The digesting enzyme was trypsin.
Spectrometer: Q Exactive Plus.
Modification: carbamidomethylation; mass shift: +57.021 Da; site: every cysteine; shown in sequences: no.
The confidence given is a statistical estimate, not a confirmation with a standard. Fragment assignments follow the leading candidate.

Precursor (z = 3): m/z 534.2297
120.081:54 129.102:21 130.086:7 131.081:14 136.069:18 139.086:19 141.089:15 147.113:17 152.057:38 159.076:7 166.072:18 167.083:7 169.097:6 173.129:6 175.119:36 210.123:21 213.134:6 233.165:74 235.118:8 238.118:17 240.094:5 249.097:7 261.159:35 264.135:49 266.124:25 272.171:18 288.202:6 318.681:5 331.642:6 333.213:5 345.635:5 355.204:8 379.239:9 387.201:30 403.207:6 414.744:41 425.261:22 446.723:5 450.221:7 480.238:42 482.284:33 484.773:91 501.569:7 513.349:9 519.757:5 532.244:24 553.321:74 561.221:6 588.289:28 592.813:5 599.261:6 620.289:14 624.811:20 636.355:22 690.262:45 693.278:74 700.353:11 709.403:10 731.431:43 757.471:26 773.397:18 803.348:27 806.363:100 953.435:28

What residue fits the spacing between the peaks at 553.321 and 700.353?
The observed gap, 147.032, agrees with the residue mass of methionine (M) with oxidation, 147.035.

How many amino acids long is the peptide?
A total of 13 residues.

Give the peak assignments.
y1 +R = 175.119, y2 +L = 288.202, y3 +H = 425.261, y3++ = 213.134, y4 +G = 482.284, y5 +A = 553.321, y6 +M[+15.9949] = 700.353, y10++ = 620.289, y6-CH4SO = 636.355, y10-CH4SO++ = 588.289, b2-H3PO4 = 167.083, b3-H3PO4 = 264.135, b5-H3PO4 = 561.221, b6-H3PO4 = 690.262, b6-H3PO4++ = 345.635, b7-H3PO4 = 803.348, prec-H3PO4+++ = 501.569, int(AGH) = 266.124

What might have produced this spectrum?
S[+79.9663]PPHCELM[+15.9949]AGHLR
Est. probability: 99%
Alternative assignments: -

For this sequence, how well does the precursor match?
Theoretical m/z = 534.2302, thus error = -0.9 ppm.

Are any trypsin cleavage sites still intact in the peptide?
No, none.

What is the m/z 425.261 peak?
You are looking at y3 at m/z 425.261, which corresponds to the last 3 residues (HLR), charge 1+.